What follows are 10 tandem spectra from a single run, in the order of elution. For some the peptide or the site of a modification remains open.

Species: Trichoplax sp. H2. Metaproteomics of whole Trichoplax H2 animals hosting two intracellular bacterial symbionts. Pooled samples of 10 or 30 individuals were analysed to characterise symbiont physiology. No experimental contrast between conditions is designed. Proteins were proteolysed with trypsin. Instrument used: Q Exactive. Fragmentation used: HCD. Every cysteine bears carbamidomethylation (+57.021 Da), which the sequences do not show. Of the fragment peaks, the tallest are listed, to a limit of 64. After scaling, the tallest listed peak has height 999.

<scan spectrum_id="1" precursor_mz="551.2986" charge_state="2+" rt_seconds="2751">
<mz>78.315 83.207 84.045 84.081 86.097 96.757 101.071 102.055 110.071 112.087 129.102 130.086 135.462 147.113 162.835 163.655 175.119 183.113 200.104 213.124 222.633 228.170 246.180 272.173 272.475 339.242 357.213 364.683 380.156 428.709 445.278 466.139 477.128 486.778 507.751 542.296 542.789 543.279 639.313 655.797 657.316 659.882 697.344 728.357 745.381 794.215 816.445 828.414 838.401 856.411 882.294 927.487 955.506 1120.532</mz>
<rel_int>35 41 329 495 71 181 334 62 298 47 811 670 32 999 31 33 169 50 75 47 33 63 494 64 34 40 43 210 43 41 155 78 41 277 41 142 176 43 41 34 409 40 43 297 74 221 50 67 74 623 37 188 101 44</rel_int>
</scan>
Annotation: 147.113 is y1 +K, 246.180 is y2 +V, 445.278 is y4 +AQ, 816.445 is y7 +ELE, 486.778 is y8^2 +R, 657.316 is b5, 728.357 is b6 +A, 364.683 is b6^2, 856.411 is b7 +Q, 428.709 is b7^2, 129.102 is y1-H2O, 130.086 is y1-NH3, 228.170 is y2-H2O, 357.213 is y3-NH3, 955.506 is y8-NH3, 639.313 is b5-H2O, 838.401 is b7-H2O, 102.055 is a1, 828.414 is a7, 542.296 is parent-H2O^2, 542.789 is parent-NH3^2, 200.104 is internal AQ, 84.045 is imm. E-H2O, 84.081 is imm. K-NH3, 86.097 is imm. L/I, 101.071 is imm. Q, 112.087 is imm. R-NH3
Sequences that fit:
#1 ERELEAQVK (90%)
Theoretical neutral mass: 1100.5826 Da
Precursor error: +0.1 ppm
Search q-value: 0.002

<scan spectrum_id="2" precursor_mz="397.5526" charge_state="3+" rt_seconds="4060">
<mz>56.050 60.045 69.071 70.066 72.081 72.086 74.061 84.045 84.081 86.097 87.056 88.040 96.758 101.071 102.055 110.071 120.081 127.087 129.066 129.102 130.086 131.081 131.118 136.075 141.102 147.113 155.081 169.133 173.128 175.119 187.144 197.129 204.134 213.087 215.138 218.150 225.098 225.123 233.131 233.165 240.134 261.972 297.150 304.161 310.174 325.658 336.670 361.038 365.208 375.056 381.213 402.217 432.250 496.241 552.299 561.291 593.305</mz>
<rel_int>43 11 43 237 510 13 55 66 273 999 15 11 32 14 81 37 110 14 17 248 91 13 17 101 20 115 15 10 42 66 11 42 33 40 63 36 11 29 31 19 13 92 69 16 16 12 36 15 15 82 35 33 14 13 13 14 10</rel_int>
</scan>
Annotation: 147.113 is y1 +K, 74.061 is y1^2, 218.150 is y2 +A, 381.213 is y3 +Y, 496.241 is y4 +D, 297.150 is y5^2 +P, 325.658 is y6^2 +G, 129.102 is y1-H2O, 130.086 is y1-NH3, 127.087 is internal GP-CO, 155.081 is internal GP, 213.087 is internal PD, 70.066 is imm. P, 84.045 is imm. E-H2O, 84.081 is imm. K-NH3, 86.097 is imm. L/I, 88.040 is imm. D, 102.055 is imm. E, 136.075 is imm. Y
Sequences that fit:
#1 IKELGGPDYAK (75%)

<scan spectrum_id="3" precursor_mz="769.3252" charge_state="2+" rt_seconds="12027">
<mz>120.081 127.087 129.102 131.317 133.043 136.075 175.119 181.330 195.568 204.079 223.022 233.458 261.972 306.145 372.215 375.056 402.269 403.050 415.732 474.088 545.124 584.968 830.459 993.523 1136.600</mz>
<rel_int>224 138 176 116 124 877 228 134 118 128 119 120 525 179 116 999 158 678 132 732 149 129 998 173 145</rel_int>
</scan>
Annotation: nothing assigned
Sequences that fit: unassigned

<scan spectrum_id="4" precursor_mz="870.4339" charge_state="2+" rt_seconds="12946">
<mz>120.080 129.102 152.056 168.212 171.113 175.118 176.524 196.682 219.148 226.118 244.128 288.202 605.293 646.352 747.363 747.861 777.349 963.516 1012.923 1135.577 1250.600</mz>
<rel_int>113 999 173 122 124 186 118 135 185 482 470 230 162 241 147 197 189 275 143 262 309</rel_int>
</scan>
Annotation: nothing assigned
Sequences that fit: none found

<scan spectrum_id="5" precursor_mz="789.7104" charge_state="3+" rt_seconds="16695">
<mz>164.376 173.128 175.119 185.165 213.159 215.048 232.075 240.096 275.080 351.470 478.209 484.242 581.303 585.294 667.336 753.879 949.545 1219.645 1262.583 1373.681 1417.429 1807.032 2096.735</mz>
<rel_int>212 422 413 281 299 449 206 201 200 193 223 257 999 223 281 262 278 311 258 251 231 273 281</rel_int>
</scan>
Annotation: nothing assigned
Sequences that fit: not identified

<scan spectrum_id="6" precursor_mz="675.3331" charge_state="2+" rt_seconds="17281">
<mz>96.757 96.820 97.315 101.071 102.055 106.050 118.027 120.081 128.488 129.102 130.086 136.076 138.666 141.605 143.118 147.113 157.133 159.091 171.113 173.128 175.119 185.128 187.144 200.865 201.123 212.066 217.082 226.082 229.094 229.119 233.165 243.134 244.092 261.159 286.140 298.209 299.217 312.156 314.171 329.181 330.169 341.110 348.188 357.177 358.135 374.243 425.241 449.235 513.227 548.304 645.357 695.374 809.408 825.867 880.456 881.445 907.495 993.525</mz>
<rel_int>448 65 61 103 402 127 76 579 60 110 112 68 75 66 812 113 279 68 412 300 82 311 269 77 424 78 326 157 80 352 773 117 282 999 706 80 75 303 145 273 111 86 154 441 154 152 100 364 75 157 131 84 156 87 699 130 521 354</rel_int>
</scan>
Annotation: nothing assigned
Sequences that fit: none found
Part of the spectrum fits: GLDALANFVTSGGK (2+, m/z 675.36): 147.113 is y1, 171.113 is b2, 286.140 is b3, 348.188 is y4, 357.177 is b4, 449.235 is y5, 548.304 is y6, 695.374 is y7, 880.456 is y9

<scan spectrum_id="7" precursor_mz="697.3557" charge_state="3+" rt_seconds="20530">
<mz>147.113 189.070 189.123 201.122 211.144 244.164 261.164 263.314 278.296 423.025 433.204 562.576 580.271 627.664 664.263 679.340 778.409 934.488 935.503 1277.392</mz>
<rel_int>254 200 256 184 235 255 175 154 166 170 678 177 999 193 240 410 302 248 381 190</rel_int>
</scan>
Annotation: nothing assigned
Sequences that fit: unknown

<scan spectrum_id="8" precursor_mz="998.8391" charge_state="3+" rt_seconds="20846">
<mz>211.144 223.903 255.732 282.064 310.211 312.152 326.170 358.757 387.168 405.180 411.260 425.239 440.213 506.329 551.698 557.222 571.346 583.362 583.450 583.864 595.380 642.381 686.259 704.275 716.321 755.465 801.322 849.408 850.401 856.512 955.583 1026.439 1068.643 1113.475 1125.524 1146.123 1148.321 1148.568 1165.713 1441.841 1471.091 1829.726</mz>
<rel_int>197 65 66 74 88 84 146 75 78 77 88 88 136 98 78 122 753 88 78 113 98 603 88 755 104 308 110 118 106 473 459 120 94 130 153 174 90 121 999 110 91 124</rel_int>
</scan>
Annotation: nothing assigned
Sequences that fit: none found

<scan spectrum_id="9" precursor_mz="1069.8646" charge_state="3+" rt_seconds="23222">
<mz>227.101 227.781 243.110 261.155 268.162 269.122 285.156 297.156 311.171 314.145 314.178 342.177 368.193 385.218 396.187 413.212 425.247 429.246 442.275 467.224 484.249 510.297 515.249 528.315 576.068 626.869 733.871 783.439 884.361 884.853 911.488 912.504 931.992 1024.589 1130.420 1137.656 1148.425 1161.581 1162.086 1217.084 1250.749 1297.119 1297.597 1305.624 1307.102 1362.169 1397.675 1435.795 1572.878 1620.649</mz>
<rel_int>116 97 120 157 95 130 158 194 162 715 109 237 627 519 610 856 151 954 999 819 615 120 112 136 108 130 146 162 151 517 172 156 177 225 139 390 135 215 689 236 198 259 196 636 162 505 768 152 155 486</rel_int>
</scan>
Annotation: nothing assigned
Sequences that fit: no confident match

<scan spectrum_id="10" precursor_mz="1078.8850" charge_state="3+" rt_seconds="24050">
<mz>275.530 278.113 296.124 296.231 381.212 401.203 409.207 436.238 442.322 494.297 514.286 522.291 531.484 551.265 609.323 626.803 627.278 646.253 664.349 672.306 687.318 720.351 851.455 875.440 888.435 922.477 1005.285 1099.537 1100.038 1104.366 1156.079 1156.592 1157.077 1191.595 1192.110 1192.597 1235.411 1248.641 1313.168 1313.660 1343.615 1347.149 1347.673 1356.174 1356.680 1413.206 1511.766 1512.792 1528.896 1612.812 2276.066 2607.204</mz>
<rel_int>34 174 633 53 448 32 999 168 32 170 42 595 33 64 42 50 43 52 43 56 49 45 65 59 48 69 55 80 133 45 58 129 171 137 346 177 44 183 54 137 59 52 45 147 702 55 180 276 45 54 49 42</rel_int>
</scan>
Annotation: nothing assigned
Sequences that fit: no confident match